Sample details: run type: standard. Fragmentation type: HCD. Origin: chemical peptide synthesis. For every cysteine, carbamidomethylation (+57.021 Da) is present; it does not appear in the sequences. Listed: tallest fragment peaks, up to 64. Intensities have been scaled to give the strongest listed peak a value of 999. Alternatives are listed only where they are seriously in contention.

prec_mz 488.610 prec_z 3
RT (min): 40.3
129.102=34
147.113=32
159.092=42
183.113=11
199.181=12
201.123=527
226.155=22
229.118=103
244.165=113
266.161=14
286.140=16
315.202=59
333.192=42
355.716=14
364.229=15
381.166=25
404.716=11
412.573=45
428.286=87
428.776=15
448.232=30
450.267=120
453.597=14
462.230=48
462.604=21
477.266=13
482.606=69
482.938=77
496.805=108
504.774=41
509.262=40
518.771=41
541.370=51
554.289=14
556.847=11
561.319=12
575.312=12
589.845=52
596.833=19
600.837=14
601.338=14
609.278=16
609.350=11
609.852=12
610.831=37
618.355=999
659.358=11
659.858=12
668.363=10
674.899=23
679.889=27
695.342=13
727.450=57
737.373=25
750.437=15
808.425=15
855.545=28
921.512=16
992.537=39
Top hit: DLGWHKWIIAPK, very high
Elemental formula: C72H106N18O15; Observed mass: 1462.808 Da
Fragment annotation: y1-H2O = 129.102, y1 = 147.113, immonium W = 159.092, a2 = 201.123, y2-H2O = 226.155, b2 = 229.118, y2 = 244.165, int. HK = 266.161, b3 = 286.140, y3 = 315.202, y6-NH3 2+ = 355.716, y6 2+ = 364.229, int. GWH = 381.166, y10 3+ = 412.573, y4 = 428.286, y11 3+ = 450.267, b7 2+ = 462.230, parent-H2O 3+ = 482.606, parent-NH3 3+ = 482.938, y8 2+ = 496.805, int. GWHK = 509.262, b8 2+ = 518.771, y5 = 541.370, b9 2+ = 575.312, y9 2+ = 589.845, b5 = 609.278, b10 2+ = 610.831, y10 2+ = 618.355, b11 2+ = 659.358, b11 2+ 13C = 659.858, y11 2+ = 674.899, y6 = 727.450, b6 = 737.373, y7 = 855.545